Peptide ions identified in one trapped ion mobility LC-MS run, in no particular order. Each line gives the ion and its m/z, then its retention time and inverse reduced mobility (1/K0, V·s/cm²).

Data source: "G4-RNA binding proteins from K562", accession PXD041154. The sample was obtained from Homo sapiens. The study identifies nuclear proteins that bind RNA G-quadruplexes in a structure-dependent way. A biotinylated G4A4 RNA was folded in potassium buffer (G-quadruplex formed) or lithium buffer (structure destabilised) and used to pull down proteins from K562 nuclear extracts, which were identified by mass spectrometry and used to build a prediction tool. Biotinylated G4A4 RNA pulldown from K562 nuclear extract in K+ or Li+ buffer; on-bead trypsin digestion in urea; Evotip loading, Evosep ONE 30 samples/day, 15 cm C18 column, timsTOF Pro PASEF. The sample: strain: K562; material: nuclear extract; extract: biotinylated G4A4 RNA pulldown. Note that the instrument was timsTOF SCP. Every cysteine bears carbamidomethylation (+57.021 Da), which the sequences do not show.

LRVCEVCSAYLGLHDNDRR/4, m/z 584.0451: 21.3 min, 1/K0 0.836
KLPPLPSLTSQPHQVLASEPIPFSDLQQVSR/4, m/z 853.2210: 35.2 min, 1/K0 0.857
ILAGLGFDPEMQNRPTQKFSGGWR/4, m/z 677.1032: 29.9 min, 1/K0 0.903
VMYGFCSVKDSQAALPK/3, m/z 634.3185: 24.1 min, 1/K0 0.897
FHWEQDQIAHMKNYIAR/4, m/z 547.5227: 25.9 min, 1/K0 0.797
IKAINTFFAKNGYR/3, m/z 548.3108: 22.0 min, 1/K0 0.836
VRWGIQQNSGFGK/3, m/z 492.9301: 21.1 min, 1/K0 0.740
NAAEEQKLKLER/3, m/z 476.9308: 11.8 min, 1/K0 0.766
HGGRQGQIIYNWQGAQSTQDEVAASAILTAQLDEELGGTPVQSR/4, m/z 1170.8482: 41.1 min, 1/K0 1.002
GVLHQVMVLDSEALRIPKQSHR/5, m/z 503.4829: 27.6 min, 1/K0 0.761
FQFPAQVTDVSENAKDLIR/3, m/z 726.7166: 34.6 min, 1/K0 1.000
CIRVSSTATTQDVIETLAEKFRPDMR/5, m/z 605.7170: 38.7 min, 1/K0 0.885
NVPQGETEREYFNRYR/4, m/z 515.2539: 18.6 min, 1/K0 0.775
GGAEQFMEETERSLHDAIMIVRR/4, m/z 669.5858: 42.1 min, 1/K0 0.852
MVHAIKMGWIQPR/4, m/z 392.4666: 22.5 min, 1/K0 0.735
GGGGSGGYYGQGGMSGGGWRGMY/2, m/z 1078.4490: 28.7 min, 1/K0 1.138
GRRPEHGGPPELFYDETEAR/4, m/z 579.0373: 19.4 min, 1/K0 0.892
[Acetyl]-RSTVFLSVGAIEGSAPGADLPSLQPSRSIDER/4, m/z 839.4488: 34.1 min, 1/K0 1.020
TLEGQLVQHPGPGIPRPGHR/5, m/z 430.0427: 17.9 min, 1/K0 0.801
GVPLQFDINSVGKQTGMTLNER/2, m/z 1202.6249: 32.2 min, 1/K0 1.307
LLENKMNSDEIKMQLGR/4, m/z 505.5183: 22.1 min, 1/K0 0.826
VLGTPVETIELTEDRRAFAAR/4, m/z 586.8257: 28.2 min, 1/K0 0.852
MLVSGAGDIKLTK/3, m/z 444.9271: 21.4 min, 1/K0 0.790
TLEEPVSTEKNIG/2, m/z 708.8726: 17.8 min, 1/K0 0.962
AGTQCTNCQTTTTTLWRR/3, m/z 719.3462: 17.9 min, 1/K0 0.940
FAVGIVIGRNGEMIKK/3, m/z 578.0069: 23.6 min, 1/K0 0.848
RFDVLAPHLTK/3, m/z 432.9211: 20.5 min, 1/K0 0.749
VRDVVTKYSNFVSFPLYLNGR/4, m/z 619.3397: 33.7 min, 1/K0 0.898
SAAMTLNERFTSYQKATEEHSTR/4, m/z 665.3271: 20.6 min, 1/K0 0.892